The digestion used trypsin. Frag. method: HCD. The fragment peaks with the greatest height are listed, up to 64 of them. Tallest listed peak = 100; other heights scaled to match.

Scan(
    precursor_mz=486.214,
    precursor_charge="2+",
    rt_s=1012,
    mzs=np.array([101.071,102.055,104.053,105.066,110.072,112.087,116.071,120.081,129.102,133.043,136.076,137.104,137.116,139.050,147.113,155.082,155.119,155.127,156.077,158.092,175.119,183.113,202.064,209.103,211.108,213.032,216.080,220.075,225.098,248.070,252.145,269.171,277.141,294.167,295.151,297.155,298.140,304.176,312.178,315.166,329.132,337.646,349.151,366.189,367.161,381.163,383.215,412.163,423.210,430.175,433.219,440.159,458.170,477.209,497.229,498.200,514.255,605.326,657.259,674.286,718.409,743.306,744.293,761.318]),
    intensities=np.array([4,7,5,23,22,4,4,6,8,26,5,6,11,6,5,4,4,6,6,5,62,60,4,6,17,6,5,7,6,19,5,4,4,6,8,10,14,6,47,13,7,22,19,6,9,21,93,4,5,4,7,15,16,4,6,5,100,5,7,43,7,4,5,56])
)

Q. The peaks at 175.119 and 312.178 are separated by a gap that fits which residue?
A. Observed 137.059, residue mass 137.059, matched to histidine (H).

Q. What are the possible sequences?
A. [Gln->pyro-Glu]-QVSC[Carbamidomethyl]MAHR
Match confidence: 99%

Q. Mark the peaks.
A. 175.119 y1+ | 312.178 y2+ | 383.215 y3+ | 514.255 y4+ | 674.286 y5+ | 337.646 y5++ | 761.318 y6+ | 381.163 y6++ | 211.108 b2+ | 298.140 b3+ | 458.170 b4+ | 158.092 y1-NH3+ | 294.167 y2-H2O+ | 295.151 y2-NH3+ | 366.189 y3-NH3+ | 497.229 y4-NH3+ | 657.259 y5-NH3+ | 329.132 y5-NH3++ | 743.306 y6-H2O+ | 744.293 y6-NH3+ | 440.159 b4-H2O+ | 183.113 a2+ | 430.175 a4+ | 477.209 precursor-H2O++ | 209.103 internal AH | 220.075 internal SC[Carbamidomethyl]-CO | 248.070 internal SC[Carbamidomethyl] | 101.071 imm Q | 104.053 imm M | 110.072 imm H | 112.087 imm R-NH3 | 133.043 imm C(cam)

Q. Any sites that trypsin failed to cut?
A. Zero missed sites.

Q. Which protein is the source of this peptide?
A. Transmembrane protein 223 (TMEM223, A0PJW6), residues 153 to 160.